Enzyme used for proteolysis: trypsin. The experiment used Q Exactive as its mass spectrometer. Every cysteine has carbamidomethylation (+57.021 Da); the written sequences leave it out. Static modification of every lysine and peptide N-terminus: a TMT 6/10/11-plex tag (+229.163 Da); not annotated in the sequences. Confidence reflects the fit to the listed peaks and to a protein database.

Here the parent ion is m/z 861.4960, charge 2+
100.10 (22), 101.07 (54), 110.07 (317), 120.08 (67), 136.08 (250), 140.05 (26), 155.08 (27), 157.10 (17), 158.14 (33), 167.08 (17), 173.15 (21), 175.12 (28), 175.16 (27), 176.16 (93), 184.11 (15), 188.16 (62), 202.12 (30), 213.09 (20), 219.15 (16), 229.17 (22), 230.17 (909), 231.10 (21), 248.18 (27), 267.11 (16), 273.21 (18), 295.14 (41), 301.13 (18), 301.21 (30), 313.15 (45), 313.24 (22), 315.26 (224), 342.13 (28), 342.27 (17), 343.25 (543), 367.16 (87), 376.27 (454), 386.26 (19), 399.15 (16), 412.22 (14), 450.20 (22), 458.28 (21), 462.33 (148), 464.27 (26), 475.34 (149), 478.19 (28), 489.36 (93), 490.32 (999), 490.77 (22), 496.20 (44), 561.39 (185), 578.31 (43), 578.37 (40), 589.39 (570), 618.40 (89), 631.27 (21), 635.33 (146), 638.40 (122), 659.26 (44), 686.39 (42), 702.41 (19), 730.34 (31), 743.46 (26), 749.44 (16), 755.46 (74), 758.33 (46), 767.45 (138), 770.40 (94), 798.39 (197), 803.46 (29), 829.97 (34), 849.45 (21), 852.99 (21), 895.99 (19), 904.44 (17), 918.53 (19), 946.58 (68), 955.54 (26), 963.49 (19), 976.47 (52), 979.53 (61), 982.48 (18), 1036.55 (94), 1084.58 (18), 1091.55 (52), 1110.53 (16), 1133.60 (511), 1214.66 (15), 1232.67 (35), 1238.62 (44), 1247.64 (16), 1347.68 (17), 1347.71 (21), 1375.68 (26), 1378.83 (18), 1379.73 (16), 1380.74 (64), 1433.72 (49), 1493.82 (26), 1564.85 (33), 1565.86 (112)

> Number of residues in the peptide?
Residues: 11.

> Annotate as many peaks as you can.
y1 +K = 376.27; y2 +V = 475.34; y3 +Y = 638.40; y4 +E = 767.45; y6 +PD = 979.53; y7 +G = 1036.55; y8 +P = 1133.60; y9 +V = 1232.67; y10 +F = 1379.73; b1 +L = 343.25; b2 +F = 490.32; b3 +V = 589.39; b5 +PG = 743.46; b7 +PD = 955.54; b8 +E = 1084.58; b9 +Y = 1247.64; y4-H2O = 749.44; y9-H2O = 1214.66; a1 = 315.26; a2 = 462.33; a3 = 561.39; int(PG) = 155.08; int(PD) = 213.09; int(PDE) = 342.13; int(PGPD) = 367.16; int(GPDE) = 399.15; int(PGPDE) = 496.20; int(PGPDEY) = 659.26; immonium F = 120.08; immonium Y = 136.08; tag ion = 230.17

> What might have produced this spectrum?
- LFVPGPDEYVK [almost certain]